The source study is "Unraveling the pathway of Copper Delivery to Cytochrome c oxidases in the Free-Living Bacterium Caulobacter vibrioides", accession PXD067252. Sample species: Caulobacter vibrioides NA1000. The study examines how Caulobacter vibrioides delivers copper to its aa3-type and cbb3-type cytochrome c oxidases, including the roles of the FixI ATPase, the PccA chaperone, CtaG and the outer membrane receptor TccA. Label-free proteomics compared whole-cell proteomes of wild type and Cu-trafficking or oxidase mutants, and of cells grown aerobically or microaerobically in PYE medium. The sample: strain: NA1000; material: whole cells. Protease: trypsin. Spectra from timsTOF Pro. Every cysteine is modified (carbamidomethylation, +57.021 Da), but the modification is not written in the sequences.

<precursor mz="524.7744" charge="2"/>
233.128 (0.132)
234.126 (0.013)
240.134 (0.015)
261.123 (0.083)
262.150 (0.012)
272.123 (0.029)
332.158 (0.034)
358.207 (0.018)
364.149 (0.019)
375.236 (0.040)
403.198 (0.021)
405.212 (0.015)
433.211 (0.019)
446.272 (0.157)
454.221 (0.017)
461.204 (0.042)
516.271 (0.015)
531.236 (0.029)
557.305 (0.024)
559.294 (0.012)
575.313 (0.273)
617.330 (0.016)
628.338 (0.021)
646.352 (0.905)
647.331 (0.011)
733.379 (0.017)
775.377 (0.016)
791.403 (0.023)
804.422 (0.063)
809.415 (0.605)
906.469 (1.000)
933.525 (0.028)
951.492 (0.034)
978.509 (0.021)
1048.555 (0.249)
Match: AAPYAEALSR
Estimated confidence: high, 99%
Modified residues: none; Elemental formula: C46H73N13O15; Calculated monoisotopic mass: 1047.5349 Da; Precursor mass error: -0.6 ppm; From protein: N-succinylglutamate 5-semialdehyde dehydrogenase 2 (astD2, Q9A7W2); Protein positions: 78-87; Observed mass: 1047.534 Da
Fragment matches: 233.128 (internal PY-CO) | 240.134 (b3+) | 261.123 (internal PY) | 262.150 (y2+) | 272.123 (internal AEA) | 332.158 (internal APY) | 358.207 (y3-NH3+) | 364.149 (internal YAE) | 375.236 (y3+) | 403.198 (b4+) | 405.212 (y7++) | 446.272 (y4+) | 461.204 (internal PYAE) | 557.305 (y5-H2O+) | 575.313 (y5+) | 628.338 (y6-H2O+) | 646.352 (y6+) | 791.403 (y7-H2O+) | 809.415 (y7+) | 906.469 (y8+)